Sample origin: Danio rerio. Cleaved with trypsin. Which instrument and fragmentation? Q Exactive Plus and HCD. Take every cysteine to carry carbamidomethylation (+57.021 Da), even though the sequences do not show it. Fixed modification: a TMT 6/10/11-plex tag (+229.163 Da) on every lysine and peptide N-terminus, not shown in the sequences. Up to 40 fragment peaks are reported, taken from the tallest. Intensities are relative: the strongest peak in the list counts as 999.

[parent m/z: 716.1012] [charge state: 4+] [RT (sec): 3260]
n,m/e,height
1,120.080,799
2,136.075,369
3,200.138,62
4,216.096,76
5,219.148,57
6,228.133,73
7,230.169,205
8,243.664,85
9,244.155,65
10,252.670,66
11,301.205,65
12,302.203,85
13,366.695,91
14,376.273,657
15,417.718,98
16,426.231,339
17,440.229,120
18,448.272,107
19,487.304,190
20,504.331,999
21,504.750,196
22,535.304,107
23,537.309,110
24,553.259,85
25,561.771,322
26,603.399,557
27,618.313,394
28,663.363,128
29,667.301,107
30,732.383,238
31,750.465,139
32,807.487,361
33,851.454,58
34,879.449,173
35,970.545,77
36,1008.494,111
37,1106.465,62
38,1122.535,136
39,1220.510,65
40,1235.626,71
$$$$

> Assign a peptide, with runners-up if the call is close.
AFSQS(ph)FENLLDDTNYGFVQK
Estimated probability: 99%
Runners-up: none

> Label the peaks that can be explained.
y_1 +K 376.27, y_2 +Q 504.33, y_2 2+ 252.67, y_3 +V 603.40, y_3 2+ 302.20, y_4 +F 750.47, y_5 +G 807.49, y_6 +Y 970.55, b_1 +A 301.21, b_2 +F 448.27, b_3 +S 535.30, b_4 +Q 663.36, b_7 +S(ph)FE 1106.47, b_8 +N 1220.51, y_2-NH3 487.30, y_2-NH3 2+ 244.16, b_5-H3PO4 732.38, b_6-H3PO4 879.45, b_7-H3PO4 1008.49, b_8-H3PO4 1122.54, b_9-H3PO4 1235.63, internal NL-CO 200.14, internal SQ 216.10, internal NL 228.13, imm(F) 120.08, imm(Y) 136.08, tag ion 230.17